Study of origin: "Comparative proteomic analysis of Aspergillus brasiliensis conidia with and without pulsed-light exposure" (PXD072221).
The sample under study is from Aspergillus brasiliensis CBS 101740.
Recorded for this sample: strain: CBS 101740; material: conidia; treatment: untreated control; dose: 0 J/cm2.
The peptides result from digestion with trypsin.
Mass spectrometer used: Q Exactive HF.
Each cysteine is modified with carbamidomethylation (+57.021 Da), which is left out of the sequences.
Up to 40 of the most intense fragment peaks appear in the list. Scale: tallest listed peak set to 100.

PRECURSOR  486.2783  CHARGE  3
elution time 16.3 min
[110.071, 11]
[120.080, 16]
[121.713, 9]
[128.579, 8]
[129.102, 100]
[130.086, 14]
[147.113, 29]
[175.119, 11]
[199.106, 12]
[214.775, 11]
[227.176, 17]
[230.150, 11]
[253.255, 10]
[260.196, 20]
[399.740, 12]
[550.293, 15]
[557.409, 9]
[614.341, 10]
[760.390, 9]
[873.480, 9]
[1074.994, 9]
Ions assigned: 110.071 (imm H); 120.080 (imm F); 129.102 (y1-H2O); 130.086 (y1-NH3); 147.113 (y1); 230.150 (b2); 260.196 (y2); 550.293 (y9²⁺); 614.341 (y10²⁺); 760.390 (y6); 873.480 (y7)
Likeliest peptide: TKKPELESHFLK (prob. 99%)
Mods: none; Chemical formula: C67H109N17O19; Theoretical neutral mass: 1455.8086 Da; Precursor mass error: +3.1 ppm; Source protein: FACT complex subunit (ASPBRDRAFT_195684, A0A1L9UN96); Organism: Aspergillus brasiliensis; Measured neutral mass: 1455.813 Da; Stretches of unproven order: T1-K2, P4-E5, E7-F10